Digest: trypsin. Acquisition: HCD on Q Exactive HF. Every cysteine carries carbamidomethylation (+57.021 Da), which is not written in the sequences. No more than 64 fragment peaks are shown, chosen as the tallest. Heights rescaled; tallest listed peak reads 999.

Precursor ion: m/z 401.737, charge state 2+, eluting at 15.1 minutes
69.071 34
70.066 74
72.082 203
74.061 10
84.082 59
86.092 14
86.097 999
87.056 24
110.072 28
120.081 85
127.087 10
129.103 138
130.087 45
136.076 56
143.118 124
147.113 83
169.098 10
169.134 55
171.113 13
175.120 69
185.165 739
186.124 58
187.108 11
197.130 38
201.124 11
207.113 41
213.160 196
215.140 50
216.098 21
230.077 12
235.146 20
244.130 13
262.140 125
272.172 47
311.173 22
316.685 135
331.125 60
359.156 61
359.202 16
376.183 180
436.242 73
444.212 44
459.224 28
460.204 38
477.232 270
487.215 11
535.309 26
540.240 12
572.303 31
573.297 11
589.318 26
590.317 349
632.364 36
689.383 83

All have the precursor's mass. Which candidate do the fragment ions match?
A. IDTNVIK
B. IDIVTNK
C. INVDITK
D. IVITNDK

Option D.

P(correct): 0.99
Peak annotations:
147.113	y1
262.140	y2
376.183	y3
477.232	y4
590.317	y5
689.383	y6
213.160	b2
129.103	y1-H2O
130.087	y1-NH3
244.130	y2-H2O
359.156	y3-NH3
459.224	y4-H2O
460.204	y4-NH3
572.303	y5-H2O
185.165	a2
197.130	internal-IT-H2O
215.140	internal-IT
216.098	internal-TN
230.077	internal-ND
331.125	internal-TND
444.212	internal-ITND
72.082	Imm-V
74.061	Imm-T
84.082	Imm-K-NH3
86.097	Imm-L/I
87.056	Imm-N